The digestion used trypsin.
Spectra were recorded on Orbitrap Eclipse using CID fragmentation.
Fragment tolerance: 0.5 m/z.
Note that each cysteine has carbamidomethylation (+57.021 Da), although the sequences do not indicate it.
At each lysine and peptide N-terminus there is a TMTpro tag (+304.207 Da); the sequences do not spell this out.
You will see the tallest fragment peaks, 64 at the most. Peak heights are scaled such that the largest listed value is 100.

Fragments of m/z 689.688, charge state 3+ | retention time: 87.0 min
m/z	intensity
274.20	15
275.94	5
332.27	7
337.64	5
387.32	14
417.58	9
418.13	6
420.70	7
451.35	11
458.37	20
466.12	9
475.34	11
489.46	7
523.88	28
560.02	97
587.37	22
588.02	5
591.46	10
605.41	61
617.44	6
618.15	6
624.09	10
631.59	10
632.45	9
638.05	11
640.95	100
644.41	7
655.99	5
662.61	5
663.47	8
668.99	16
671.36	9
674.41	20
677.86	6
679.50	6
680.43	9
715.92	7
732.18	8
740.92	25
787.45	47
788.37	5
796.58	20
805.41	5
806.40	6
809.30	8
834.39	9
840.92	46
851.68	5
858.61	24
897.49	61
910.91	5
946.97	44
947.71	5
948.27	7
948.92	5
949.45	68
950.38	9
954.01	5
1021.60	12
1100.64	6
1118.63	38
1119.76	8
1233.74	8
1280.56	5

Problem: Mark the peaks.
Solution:
274.20	y2 +VR
387.32	y3 +I
458.37	y4 +A
587.37	y5 +E
787.45	y7 +VT
858.61	y8 +A
1021.60	y9 +Y
1118.63	y10 +P
560.02	y10++
1233.74	y11 +D
617.44	y11++
489.46	b2 +PS
674.41	b4 +AN
834.39	b5 +C
949.45	b6 +D
475.34	b6++
523.88	b7++ +P
605.41	b8++ +Y
1280.56	b9 +A
640.95	b9++
740.92	b11++ +VT
805.41	b12++ +E
840.92	b13++ +A
897.49	b14++ +I
946.97	b15++ +V
671.36	y6-NH3
1100.64	y10-H2O
796.58	b12-H2O++
806.40	a5
788.37	y7 M+1
950.38	b6 M+1
1119.76	y10 M+1

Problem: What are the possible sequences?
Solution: PSANCDPYAVTEAIVR (confidence 99%)

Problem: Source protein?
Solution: Glutamine synthetase (Glul, P15105), residues 342 to 357 (other genes whose proteins hold it: 1).

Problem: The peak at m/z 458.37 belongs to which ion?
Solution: The peak at m/z 458.37 belongs to y4, i.e. the last 4 residues (AIVR), charge 1+.

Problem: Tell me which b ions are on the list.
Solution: b2, b4, b5, b6, b7, b8, b9, b11, b12, b13, b14 and b15.